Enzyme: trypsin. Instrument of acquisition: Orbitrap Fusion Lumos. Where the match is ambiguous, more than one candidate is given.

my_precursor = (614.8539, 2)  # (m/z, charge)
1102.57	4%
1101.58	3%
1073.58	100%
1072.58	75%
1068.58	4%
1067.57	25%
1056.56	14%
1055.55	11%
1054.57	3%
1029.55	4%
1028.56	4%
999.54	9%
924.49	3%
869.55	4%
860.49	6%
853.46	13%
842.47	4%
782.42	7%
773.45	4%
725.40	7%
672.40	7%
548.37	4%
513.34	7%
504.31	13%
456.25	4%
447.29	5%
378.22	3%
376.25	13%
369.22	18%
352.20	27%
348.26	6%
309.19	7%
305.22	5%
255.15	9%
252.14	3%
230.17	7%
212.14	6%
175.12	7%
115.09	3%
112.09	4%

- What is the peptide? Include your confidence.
  (tmtpro)-AAGPATSPPR (99%)

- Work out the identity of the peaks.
  * 112.09 = imm. R-NH3
* 175.12 = y1
* 255.15 = y2-NH3
* 305.22 = intact tag
* 348.26 = a1
* 352.20 = y3-NH3
* 369.22 = y3
* 376.25 = b1
* 447.29 = b2
* 456.25 = y4
* 504.31 = b3
* 672.40 = b5
* 725.40 = y7
* 773.45 = b6
* 782.42 = y8
* 842.47 = b7-H2O
* 853.46 = y9
* 860.49 = b7

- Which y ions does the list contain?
  y1, y3, y4, y7, y8 and y9.

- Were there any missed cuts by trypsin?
  Missed cleavages: none.

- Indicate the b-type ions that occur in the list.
  b1, b2, b3, b5, b6 and b7.